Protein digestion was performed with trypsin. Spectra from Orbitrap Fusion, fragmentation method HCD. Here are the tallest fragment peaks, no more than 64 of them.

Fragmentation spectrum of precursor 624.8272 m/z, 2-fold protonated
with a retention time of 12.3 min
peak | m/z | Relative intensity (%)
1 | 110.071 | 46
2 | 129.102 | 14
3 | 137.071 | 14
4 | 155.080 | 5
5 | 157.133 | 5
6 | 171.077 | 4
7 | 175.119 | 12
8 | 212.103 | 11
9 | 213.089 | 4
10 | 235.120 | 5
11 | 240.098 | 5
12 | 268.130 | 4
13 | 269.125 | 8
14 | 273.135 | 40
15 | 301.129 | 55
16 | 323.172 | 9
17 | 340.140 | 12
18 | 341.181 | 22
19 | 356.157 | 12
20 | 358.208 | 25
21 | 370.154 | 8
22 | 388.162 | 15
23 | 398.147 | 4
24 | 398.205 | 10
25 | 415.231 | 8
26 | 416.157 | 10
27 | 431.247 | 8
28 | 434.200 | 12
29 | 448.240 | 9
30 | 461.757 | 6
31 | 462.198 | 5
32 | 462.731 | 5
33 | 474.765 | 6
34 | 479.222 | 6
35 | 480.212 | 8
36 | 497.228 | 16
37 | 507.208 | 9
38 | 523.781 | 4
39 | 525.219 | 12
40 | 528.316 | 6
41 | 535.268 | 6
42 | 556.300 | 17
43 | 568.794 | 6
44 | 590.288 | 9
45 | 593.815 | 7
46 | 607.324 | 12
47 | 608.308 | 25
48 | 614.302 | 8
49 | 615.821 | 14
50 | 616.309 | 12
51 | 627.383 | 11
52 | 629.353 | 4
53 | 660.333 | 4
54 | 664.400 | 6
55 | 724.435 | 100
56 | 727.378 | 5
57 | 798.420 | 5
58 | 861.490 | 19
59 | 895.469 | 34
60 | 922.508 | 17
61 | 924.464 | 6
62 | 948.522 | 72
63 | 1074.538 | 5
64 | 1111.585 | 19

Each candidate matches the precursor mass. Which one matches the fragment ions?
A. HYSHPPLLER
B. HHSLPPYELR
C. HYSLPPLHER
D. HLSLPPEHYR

Select A (HYSHPPLLER).

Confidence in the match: 99%
Interpreted peaks: 724.44 is y6, 948.52 is y8, 301.13 is b2, 110.07 is imm(H), 273.14 is a2, 861.49 is y7, 1111.59 is y9, 556.30 is y9++, 497.23 is a4, 388.16 is b3, 615.82 is precursor-H2O++, 525.22 is b4, 616.31 is precursor-NH3++, 175.12 is y1, 627.38 is y5, 507.21 is b4-H2O, 370.15 is b3-H2O, 431.25 is y7++, 474.77 is y8++, 235.12 is int HP, 1074.54 is b9